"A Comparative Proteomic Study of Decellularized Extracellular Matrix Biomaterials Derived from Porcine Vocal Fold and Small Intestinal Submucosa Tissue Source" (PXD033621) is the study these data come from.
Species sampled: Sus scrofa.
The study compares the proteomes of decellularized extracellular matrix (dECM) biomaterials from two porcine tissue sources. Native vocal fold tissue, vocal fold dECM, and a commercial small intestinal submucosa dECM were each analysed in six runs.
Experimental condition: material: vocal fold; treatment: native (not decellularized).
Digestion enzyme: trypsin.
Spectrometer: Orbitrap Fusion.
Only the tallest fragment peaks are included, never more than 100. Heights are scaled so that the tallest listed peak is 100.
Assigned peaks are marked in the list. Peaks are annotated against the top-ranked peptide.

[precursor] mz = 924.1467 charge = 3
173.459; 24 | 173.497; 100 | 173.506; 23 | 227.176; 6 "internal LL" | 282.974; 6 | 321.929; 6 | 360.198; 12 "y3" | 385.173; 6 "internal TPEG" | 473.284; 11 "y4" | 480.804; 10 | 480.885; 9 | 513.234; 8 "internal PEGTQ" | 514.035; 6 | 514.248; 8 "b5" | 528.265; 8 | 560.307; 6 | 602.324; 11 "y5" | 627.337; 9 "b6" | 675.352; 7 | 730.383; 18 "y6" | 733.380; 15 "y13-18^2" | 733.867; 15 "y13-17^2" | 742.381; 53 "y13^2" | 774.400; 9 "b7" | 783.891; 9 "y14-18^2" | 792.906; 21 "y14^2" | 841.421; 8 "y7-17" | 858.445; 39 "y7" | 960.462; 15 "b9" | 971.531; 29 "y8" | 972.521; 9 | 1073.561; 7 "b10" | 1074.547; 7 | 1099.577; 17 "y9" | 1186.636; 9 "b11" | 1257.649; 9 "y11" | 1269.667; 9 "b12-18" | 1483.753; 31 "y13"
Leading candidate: VADDLLFEGLLTPEGTQIQQELNAR
Posterior probability: 0.99
Modified residues: none
Molecular formula: C121H196N32O42
Calculated monoisotopic mass: 2769.4185 Da
Precursor mass error: -0.1 ppm
Matched intensity: 63%
Bonds covered: 15 of 24
Residues whose order the peaks leave open: V1-L5, E8-G9, P13-E14, G15-T16, N23-R25